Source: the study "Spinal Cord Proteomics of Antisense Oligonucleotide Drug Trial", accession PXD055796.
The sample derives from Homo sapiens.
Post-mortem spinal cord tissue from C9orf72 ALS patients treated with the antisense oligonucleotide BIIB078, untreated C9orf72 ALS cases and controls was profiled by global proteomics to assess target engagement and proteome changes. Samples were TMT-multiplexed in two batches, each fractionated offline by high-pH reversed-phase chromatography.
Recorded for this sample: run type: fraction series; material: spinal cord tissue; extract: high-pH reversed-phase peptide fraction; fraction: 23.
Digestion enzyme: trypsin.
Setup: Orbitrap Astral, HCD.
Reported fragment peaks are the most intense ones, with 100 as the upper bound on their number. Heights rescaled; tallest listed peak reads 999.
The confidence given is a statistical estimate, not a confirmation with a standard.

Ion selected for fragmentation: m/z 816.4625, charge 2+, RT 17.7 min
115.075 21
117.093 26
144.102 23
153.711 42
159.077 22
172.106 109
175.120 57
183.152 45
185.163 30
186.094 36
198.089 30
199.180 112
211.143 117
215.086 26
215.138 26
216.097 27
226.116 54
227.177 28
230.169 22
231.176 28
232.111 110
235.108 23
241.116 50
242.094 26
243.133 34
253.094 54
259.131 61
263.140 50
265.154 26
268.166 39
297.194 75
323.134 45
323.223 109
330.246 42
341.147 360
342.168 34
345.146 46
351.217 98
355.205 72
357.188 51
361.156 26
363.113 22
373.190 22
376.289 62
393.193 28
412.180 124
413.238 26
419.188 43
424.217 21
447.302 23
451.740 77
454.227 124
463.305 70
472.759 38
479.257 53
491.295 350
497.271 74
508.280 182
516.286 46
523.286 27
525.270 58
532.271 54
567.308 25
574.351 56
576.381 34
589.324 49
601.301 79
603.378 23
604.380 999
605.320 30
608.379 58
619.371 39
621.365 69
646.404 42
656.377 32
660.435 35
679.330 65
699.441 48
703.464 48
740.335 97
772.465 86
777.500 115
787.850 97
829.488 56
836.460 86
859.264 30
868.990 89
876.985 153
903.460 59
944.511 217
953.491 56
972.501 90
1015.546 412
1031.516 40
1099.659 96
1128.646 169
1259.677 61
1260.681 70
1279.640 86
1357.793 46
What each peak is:
  604.380 b2
  1015.546 b7
  341.147 int. PAGD
  491.295 b1
  944.511 b6
  1128.646 b8
  412.180 int. PAGDA
  772.465 b4
  463.305 a1
  525.270 int. PAGDAL
  829.488 b5
  226.116 int. PAG
  263.140 y2
  576.381 a2
  413.238 int. DALL
  373.190 y3-H2O
Potential peptides:
#1 [TMTpro]-WLPAGDALLQMI [99%]
Calculated monoisotopic mass: 1630.9077 Da | Precursor error: +1.7 ppm | Matched intensity: 40% | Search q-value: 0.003 | Species: Homo sapiens | Precursor neutral mass: 1630.910 Da | Order not shown by the fragments: P3-A4, L9-Q10, M11-I12